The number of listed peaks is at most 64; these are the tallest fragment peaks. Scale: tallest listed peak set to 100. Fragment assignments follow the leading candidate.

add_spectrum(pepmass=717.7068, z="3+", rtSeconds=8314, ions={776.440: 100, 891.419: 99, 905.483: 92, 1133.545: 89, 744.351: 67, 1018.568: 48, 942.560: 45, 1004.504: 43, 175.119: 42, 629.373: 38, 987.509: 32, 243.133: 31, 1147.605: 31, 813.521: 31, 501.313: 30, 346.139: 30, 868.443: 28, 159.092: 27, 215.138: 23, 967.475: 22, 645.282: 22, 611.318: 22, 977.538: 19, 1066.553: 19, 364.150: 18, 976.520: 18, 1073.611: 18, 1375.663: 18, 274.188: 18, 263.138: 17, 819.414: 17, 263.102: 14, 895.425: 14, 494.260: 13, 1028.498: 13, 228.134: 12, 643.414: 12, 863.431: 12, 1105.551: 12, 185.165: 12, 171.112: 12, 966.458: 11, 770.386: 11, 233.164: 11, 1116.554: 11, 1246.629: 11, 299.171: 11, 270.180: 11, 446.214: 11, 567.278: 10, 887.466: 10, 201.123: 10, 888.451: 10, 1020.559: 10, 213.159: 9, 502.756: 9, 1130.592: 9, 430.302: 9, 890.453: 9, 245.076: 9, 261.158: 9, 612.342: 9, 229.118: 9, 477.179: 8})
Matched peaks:
mz,ion
175.119,y1
185.165,internal LV-CO
201.123,internal EV-CO
213.159,internal LV
215.138,internal LE-CO
229.118,internal EV
233.164,internal FL-CO
243.133,internal LE
261.158,internal FL
274.188,y2
446.214,b7++
501.313,y4
502.756,b8++
567.278,b9++
612.342,y5-NH3
629.373,y5
645.282,b5
744.351,b6
776.440,y6
887.466,y7-H2O
888.451,y7-NH3
891.419,b7
905.483,y7
1004.504,b8
1018.568,y8
1105.551,a9
1130.592,y9-NH3
1133.545,b9
1147.605,y9
1246.629,b10
1375.663,b11
Leading candidate: TREEEVFLELEFQNLVR (0.99)
Modifications: none
Theoretical neutral mass: 2150.1008 Da
Precursor error: -1.0 ppm
Explained intensity: 62%
Protein: DUF505 domain-containing protein (aq_752, O66955)
Position in protein: 31-47
Order not shown by the fragments: T1-E5, N14-L15
Likely interfering peptide: GGIAIGILNLDEPASEEVLSR [z=3] - b3 228.134, b4 299.171, y7 819.414, y8 890.453, y9 987.509, y10 1116.554

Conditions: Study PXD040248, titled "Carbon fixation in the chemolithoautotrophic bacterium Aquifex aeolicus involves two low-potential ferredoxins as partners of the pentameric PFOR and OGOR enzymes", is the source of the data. Sample source (organism): Aquifex aeolicus. Sample details: strain: VF5; material: cells; medium: SME mineral medium with thiosulfate under H2/CO2; time: late exponential phase; extract: total protein extract (5% SDS), S-Trap digestion. Cleaved with trypsin. Run on Q Exactive, fragmented with HCD.